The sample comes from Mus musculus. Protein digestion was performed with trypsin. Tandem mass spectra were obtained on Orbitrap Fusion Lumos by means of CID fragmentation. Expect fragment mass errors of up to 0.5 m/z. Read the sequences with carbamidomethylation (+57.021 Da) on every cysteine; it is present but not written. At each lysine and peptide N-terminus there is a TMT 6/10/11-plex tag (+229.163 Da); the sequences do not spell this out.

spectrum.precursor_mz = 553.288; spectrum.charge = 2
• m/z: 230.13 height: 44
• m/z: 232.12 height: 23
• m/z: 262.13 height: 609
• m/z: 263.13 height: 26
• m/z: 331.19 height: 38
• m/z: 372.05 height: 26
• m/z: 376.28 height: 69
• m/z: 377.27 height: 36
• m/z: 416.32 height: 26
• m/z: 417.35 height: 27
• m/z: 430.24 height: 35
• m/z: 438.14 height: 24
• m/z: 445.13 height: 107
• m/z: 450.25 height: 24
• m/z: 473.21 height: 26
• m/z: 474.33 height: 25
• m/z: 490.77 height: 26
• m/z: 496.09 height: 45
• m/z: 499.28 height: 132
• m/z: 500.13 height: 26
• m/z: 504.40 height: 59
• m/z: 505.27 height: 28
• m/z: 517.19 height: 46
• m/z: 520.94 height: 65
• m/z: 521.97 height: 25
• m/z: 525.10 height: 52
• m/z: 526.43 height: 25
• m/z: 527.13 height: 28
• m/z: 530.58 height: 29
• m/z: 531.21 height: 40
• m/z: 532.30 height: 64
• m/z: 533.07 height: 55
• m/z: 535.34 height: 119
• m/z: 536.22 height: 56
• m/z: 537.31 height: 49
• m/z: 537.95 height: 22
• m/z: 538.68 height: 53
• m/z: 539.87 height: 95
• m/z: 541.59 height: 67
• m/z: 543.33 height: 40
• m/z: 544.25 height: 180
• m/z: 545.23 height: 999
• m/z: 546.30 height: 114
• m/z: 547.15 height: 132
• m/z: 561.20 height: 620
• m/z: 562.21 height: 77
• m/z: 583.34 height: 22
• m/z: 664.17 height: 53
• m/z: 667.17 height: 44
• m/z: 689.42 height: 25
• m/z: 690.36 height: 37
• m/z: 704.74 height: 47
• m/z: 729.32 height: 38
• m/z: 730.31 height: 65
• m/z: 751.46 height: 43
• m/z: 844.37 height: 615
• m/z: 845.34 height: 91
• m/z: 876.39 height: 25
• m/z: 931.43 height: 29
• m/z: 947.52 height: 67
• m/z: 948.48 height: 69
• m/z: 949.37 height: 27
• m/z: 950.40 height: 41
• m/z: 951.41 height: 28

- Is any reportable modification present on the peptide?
  No reportable modification.

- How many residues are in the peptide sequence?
  8 amino acid residues.

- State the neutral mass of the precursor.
  Computed: 1104.561 Da. Method: (m/z − 1.00728) × 2.

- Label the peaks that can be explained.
  m/z 262.13: y2+
m/z 331.19: b1+
m/z 430.24: b2+
m/z 517.19: a3+
m/z 544.25: p-H2O++
m/z 545.23: b3+
m/z 546.30: b3+ 13C
m/z 561.20: y5+
m/z 562.21: y5+ 13C
m/z 729.32: b5+
m/z 844.37: b6+
m/z 845.34: b6+ 13C
m/z 931.43: b7+

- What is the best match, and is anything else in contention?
  - TVDPSDSR 99%

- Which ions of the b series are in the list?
  b1, b2, b3, b5, b6 and b7.

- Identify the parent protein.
  WD repeat-containing protein 81 (Wdr81, Q5ND34), residues 1725 to 1732.

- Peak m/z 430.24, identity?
  It is b2+ at m/z 430.24: the first 2 residues (TV), charge 1+.

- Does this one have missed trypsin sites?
  No, none.